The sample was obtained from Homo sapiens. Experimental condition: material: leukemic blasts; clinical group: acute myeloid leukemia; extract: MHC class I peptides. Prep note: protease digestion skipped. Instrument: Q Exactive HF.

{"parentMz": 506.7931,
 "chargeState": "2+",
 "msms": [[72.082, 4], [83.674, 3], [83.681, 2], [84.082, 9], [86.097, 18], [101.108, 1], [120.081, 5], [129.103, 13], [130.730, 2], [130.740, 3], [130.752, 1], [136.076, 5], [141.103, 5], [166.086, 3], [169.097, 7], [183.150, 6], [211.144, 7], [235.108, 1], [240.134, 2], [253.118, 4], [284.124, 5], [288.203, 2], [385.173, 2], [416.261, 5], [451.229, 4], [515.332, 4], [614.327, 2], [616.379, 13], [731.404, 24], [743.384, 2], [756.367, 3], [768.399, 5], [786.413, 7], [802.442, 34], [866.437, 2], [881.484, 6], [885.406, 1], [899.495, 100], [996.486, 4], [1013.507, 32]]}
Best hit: LPADTVQRI, 0.99
Theoretical neutral mass: 1011.5713 Da
Precursor error: +0.3 ppm
Intensity explained: 68%
Bonds covered: 8 of 8
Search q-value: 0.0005
Organism: Homo sapiens
Order not fixed by the main ion series: none
Annotated peaks: 899.495 y8; 802.442 y7; 731.404 y6; 86.097 imm. L/I; 616.379 y5; 169.097 int. PA; 211.144 b2; 183.150 a2; 881.484 b8; 141.103 int. PA-CO; 284.124 int. PAD; 416.261 y3; 72.082 imm. V; 515.332 y4; 385.173 int. PADT; 288.203 y2